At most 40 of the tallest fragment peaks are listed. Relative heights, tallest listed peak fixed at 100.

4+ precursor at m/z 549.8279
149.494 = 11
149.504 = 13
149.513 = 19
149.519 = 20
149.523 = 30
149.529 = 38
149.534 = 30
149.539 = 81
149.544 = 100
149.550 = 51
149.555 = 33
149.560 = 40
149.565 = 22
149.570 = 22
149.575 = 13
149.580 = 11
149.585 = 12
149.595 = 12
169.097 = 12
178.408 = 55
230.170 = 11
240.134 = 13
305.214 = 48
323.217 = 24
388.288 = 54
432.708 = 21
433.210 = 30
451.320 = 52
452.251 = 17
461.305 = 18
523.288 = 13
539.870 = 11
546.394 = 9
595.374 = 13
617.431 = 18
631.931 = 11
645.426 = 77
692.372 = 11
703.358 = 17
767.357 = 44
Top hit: [+304.2071]-M[+15.9949]AEDPAALK[+304.2071]PPK[+304.2071]
Confidence: very likely
Elemental formula: C80[13C]21H169N17[15N]6O27S; Theoretical neutral mass: 2195.2806 Da; Error: +0.9 ppm; Backbone bonds with an ion: 5 of 11; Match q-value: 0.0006; Protein match: Putative monooxygenase p33MONOX (KIAA1191, Q96A73); Residues: 263-274
Assigned peaks: 451.32 -> y1, 645.43 -> y3, 323.22 -> y3^2+, 452.25 -> b1, 523.29 -> b2, 767.36 -> b4, 703.36 -> b4-64, 305.21 -> cleaved tag

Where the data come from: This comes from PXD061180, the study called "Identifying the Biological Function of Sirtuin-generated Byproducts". The specimen is from Homo sapiens. Conditions of this sample: strain: HCT116; material: cell lysate; extract: soluble fraction after 48-58 °C heat gradient; multiplexed treatments: water control, O-acetyl-ADP-ribose, ADP-ribose, nicotinamide, NAD, AMP (1 mM each). The proteins had been digested by trypsin. Fragmentation by HCD; spectra measured on Orbitrap Fusion Lumos.